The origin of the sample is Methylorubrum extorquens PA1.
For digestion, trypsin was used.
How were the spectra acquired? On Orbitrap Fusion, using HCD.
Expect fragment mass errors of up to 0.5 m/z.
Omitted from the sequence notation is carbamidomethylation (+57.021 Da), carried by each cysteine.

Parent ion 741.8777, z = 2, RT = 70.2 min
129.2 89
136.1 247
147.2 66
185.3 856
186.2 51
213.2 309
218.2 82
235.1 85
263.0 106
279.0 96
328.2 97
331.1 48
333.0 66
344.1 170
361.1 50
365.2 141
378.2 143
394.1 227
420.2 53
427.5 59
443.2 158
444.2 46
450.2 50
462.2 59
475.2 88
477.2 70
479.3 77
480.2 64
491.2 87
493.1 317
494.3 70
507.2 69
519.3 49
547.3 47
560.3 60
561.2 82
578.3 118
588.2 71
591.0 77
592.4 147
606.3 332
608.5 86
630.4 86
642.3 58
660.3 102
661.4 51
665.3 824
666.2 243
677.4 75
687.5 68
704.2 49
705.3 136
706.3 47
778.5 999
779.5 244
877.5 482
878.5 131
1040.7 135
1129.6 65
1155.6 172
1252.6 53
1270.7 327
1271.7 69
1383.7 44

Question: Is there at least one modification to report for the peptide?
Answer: Modifications to report: none.

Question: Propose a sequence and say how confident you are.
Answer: VLDDYVIGQDFAK
Assignment confidence: firm

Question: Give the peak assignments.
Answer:
y1-H2O 129.2
imm(Y) 136.1
y1 147.2
a2 185.3
b2 213.2
y2 218.2
b3 328.2
y3 365.2
b4 443.2
b4 13C 444.2
y4-H2O 462.2
a5 or y10 2+ 578.3
b5-H2O 588.2
b5 606.3
y5 608.5
y6 665.3
y6 13C 666.2
a6 677.4
b6-H2O 687.5
b6 705.3
b6 13C 706.3
y7 778.5
y7 13C 779.5
y8 877.5
y8 13C 878.5
y9 1040.7
y10 1155.6
y11-H2O 1252.6
y11 1270.7
y11 13C 1271.7
y12 1383.7

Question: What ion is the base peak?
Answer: m/z 778.5: y7, the last 7 residues (IGQDFAK), charge 1+.